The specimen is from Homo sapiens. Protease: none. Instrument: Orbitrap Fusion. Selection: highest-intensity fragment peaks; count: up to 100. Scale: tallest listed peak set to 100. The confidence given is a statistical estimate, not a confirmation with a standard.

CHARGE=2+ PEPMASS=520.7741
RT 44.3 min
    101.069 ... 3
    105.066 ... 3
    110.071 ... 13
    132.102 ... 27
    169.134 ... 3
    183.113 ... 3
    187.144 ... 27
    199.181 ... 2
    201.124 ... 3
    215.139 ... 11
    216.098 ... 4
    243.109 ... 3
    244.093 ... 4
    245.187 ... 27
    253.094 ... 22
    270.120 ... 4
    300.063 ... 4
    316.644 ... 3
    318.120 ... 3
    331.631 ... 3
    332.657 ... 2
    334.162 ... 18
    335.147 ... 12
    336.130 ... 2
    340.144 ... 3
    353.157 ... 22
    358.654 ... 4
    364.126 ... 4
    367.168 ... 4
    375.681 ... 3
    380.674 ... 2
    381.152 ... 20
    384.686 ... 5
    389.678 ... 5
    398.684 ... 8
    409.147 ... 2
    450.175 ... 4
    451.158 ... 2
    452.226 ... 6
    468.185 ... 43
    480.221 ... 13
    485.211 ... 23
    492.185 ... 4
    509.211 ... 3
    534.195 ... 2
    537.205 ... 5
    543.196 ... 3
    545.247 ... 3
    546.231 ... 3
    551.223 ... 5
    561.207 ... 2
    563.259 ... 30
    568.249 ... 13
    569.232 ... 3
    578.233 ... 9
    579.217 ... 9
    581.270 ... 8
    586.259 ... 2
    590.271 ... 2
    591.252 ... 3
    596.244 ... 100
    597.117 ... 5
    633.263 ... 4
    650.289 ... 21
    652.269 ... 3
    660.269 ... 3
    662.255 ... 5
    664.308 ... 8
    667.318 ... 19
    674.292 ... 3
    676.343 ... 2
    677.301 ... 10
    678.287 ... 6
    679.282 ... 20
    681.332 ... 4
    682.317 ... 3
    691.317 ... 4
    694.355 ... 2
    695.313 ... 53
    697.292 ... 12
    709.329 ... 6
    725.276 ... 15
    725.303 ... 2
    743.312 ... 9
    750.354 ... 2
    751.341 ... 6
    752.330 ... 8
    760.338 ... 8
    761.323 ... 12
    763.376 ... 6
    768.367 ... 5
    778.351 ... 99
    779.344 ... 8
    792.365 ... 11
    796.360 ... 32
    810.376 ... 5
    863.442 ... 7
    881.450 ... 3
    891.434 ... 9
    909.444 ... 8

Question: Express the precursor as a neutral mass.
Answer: 1039.534 Da [(m/z − 1.00728) × 2].

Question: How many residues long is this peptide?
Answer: A total of 9 residues.

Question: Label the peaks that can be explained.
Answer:
  132.102 y1 +L
  245.187 y2 +L
  216.098 b2 +SQ
  353.157 b3 +H
  468.185 b4 +D
  596.244 b5 +Q
  695.313 b6 +V
  796.360 b7 +T
  398.684 b7(2+)
  909.444 b8 +L
  335.147 b3-H2O
  336.130 b3-NH3
  450.175 b4-H2O
  451.158 b4-NH3
  578.233 b5-H2O
  579.217 b5-NH3
  677.301 b6-H2O
  678.287 b6-NH3
  778.351 b7-H2O
  389.678 b7-H2O(2+)
  891.434 b8-H2O
  568.249 a5
  667.318 a6
  768.367 a7
  881.450 a8
  183.113 internal VT-H2O
  187.144 internal TL-CO
  201.124 internal VT
  215.139 internal TL
  244.093 internal DQ
  253.094 internal HD
  381.152 internal QHD
  480.221 internal HDQV
  509.211 internal QHDQ
  110.071 Imm-H

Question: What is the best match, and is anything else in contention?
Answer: SQHDQVTLL
Conf.: 0.98
Runners-up: nothing close

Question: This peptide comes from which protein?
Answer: Nuclear receptor subfamily 1 group D member 1 (NR1D1, P20393), residues 464 to 472.

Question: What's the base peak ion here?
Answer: It is b5 at m/z 596.244: the first 5 residues (SQHDQ), charge 1+.

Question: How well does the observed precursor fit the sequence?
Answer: The m/z should be 520.7722 in theory, so the error is +3.7 ppm.

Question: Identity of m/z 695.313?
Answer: That peak, m/z 695.313, is b6: the first 6 residues (SQHDQV), charge 1+.